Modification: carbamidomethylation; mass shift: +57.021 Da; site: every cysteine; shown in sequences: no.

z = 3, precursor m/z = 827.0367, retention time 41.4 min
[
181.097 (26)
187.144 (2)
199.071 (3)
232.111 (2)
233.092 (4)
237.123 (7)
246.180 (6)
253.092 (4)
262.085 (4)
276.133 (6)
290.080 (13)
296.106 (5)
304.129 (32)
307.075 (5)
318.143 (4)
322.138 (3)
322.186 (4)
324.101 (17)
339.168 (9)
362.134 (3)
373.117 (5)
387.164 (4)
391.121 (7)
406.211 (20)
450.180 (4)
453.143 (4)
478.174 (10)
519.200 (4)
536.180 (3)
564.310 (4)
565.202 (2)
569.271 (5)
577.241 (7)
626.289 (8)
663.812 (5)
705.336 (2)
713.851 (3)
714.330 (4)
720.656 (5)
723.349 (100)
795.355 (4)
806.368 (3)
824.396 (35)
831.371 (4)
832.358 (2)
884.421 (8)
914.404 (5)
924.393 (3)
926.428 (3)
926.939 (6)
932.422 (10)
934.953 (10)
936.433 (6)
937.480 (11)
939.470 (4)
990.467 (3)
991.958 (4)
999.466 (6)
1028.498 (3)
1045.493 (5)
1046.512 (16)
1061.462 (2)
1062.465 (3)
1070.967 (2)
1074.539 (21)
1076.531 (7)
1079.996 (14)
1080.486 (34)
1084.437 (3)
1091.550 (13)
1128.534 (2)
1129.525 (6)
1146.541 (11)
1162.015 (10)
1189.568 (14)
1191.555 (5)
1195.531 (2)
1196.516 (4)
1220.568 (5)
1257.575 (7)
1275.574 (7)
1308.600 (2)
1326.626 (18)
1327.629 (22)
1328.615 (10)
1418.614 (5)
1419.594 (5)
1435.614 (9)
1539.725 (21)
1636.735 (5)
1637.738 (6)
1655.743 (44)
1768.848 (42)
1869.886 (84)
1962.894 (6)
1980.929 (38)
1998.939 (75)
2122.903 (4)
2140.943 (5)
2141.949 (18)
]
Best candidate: GTYCETIDNVHDHLTPGYCVK (high, 99%)
Modifications: only the fixed ones
Theoretical neutral mass: 2478.0944 Da
Precursor error: -2.5 ppm
Intensity explained: 39%
Source protein: Uncharacterized protein (SMACR_08998, A0A8S9A0Z3)
Protein positions: 49-69
Species: Sordaria macrospora
Measured neutral mass: 2478.088 Da
Fragment matches:
723.349  y6
1980.929  y17-NH3
824.396  y7
304.129  b3-H2O
1327.629  y11 13C
1539.725  y13
1074.539  y9
406.211  y3
1326.626  y11
1189.568  y10
937.480  y8
934.953  y16²⁺
478.174  int. PGYC
884.421  y15²⁺
626.289  y5
577.241  int. PGYCV
1637.738  y14-NH3
999.466  y17²⁺
246.180  y2
663.812  y11²⁺
1636.735  y14-H2O
569.271  y4
2140.943  y18-NH3
453.143  int. YCE
318.143  int. PGY
926.428  y16-NH3²⁺
322.138  b3
990.467  y17-H2O²⁺
1070.967  y18-NH3²⁺
1308.600  y11-H2O

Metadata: Taxonomy: Sordaria macrospora. Recorded for this sample: strain: R19027 (wild type); genotype: wild type; genome: PRJNA391581; material: mycelium; time: 7 days; medium: BMM liquid medium; method: trypsin digestion, pH 8. Protein digestion was performed with trypsin.